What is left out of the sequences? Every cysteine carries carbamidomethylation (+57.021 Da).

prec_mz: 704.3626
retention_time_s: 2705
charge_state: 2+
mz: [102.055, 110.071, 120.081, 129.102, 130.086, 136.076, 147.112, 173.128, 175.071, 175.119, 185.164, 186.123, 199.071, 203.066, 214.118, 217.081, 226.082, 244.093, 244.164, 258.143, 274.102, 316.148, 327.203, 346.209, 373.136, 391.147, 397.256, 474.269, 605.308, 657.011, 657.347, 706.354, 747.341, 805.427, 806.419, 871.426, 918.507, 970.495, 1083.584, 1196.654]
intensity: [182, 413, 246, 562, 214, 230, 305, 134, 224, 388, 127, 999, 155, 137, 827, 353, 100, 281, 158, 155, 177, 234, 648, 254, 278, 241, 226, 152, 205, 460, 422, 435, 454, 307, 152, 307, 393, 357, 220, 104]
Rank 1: SSSEVLVTMQAQK (secure)
Elemental formula: C58H102N16O22S | Precursor mass error: +2.2 ppm | Intensity explained: 36% | Protein: Vesicle-associated protein 1-2 (PVA12, Q9SHC8) | Species: Arabidopsis thaliana | Observed mass: 1406.711 Da | Residues the ladder does not order: S3-E4, A11-Q12
Identified fragments:
ion	m/z
imm(E)	102.055
y1-H2O	129.102
y1-NH3	130.086
y1	147.112
b2	175.071
b3-H2O	244.093
y2-NH3	258.143
internal SEV	316.148
y3	346.209
b4-H2O	373.136
b4	391.147
y4	474.269
y5	605.308
y6	706.354
y7	805.427
y8	918.507

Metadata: The sample was sourced from Arabidopsis thaliana. The study sought candidate interactors of post-Golgi Rab GTPases in Arabidopsis roots. GFP-tagged RAB-A5c, RAB-A2a and RAB-G3f were pulled down with anti-GFP beads from crosslinked microsomes, with untagged wild-type Col-0 plants as control, about three replicates per line. Interactor lists were ranked by comparing the proteomes. Conditions of this sample: strain: Col-0; material: roots; treatment: naphthyl acetic acid; dose: 5 µM; time: 3 days after treatment (17 days growth); medium: 0.3x Murashige and Skoog, 1% sucrose, liquid; extract: anti-GFP co-immunoprecipitation of crosslinked microsomes. For digestion, trypsin was used. Instrument used: Q Exactive.